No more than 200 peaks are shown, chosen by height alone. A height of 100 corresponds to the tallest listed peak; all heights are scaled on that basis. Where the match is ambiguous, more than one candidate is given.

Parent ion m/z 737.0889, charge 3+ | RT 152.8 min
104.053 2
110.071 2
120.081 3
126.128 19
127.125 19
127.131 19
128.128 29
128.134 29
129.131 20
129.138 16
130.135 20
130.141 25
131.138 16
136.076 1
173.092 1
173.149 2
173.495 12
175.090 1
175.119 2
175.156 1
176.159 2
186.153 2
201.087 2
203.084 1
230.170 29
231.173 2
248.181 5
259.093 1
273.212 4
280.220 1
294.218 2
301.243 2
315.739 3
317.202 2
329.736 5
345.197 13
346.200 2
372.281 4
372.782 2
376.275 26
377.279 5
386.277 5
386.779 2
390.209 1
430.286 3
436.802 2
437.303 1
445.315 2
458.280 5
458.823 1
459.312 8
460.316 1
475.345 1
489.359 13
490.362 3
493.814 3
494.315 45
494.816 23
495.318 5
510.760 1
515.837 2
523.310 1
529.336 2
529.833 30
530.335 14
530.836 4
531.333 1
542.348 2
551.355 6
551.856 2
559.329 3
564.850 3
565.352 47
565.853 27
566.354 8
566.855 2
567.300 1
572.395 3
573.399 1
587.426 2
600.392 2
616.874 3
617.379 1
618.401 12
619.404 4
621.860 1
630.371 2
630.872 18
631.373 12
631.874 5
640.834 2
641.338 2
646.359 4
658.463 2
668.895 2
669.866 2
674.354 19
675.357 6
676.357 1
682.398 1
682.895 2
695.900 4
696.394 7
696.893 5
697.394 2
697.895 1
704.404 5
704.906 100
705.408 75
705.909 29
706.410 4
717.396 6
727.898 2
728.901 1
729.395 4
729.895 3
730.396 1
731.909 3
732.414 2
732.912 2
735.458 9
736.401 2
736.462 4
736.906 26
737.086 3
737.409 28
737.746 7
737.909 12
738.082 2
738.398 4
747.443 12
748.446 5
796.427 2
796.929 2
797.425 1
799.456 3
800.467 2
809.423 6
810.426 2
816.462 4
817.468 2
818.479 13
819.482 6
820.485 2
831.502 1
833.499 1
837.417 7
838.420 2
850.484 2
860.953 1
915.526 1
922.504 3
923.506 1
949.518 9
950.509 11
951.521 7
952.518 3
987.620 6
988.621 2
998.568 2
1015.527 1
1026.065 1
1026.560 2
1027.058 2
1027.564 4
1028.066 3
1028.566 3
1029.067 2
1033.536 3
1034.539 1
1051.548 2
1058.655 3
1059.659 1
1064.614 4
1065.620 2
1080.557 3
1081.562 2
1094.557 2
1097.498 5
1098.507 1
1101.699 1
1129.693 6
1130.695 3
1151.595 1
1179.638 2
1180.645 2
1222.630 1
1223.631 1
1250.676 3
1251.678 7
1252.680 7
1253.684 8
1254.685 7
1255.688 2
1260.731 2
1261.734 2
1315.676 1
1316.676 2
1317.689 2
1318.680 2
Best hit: (tmt)-K(tmt)AITDAAMMAEELK(tmt) (confidence 99%)
Modified residues: a TMT 6/10/11-plex tag on the N-terminus, a TMT 6/10/11-plex tag on K1 and a TMT 6/10/11-plex tag on K14
Molecular formula: C88[13C]12H172N19[15N]3O28S2
Calculated monoisotopic mass: 2208.2466 Da
Error: -0.8 ppm
Cleavages seen: 13 of 13
Neutral mass: 2208.245 Da
Order taken from the database: none
Peak labels: {"104.053": "immonium M", "126.128": "reporter ion", "127.125": "reporter ion", "127.131": "reporter ion", "128.128": "reporter ion", "128.134": "reporter ion", "129.131": "reporter ion", "129.138": "reporter ion", "130.135": "reporter ion", "130.141": "reporter ion", "131.138": "reporter ion", "173.092": "int(AE-CO)", "175.090": "int(AM-CO)", "201.087": "int(AE)", "203.084": "int(AM)", "230.170": "intact tag", "231.173": "intact tag M+1", "259.093": "int(EE)", "294.218": "b1 2+", "329.736": "b2 2+", "376.275": "y1", "377.279": "y1 M+1", "386.277": "b3 2+", "386.779": "b3 2+ M+1", "436.802": "b4 2+", "437.303": "b4 2+ M+1", "489.359": "y2", "490.362": "y2 M+1", "494.315": "b5 2+", "494.816": "b5 2+ M+1", "495.318": "b5 2+ M+2", "529.833": "b6 2+", "530.335": "b6 2+ M+1", "530.836": "b6 2+ M+2", "531.333": "b6 2+ M+3", "565.352": "b7 2+", "565.853": "b7 2+ M+1", "566.354": "b7 2+ M+2", "566.855": "b7 2+ M+3", "567.300": "y8-H2O 2+", "587.426": "b1", "600.392": "y3-H2O", "618.401": "y3", "619.404": "y3 M+1", "630.872": "b8 2+", "631.373": "b8 2+ M+1", "631.874": "b8 2+ M+2", "658.463": "b2", "696.394": "b9 2+", "696.893": "b9 2+ M+1", "697.394": "b9 2+ M+2", "697.895": "b9 2+ M+3", "731.909": "b10 2+", "732.414": "b10 2+ M+1", "732.912": "b10 2+ M+2", "737.086": "parent 3+", "747.443": "y4", "748.446": "y4 M+1", "796.427": "b11 2+", "796.929": "b11 2+ M+1", "797.425": "b11 2+ M+2", "818.479": "y5", "819.482": "y5 M+1", "820.485": "y5 M+2", "860.953": "b12 2+", "949.518": "y6", "987.620": "b5", "988.621": "b5 M+1", "1058.655": "b6", "1059.659": "b6 M+1", "1080.557": "y7", "1081.562": "y7 M+1", "1101.699": "a7", "1129.693": "b7", "1130.695": "b7 M+1", "1151.595": "y8", "1222.630": "y9", "1223.631": "y9 M+1", "1260.731": "b8", "1261.734": "b8 M+1"}

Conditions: The specimen is from Sus scrofa domesticus. The sample: strain: Large White; material: myocardial tissue. Digestion: trypsin. Acquisition details: instrument Orbitrap Fusion, fragmentation HCD.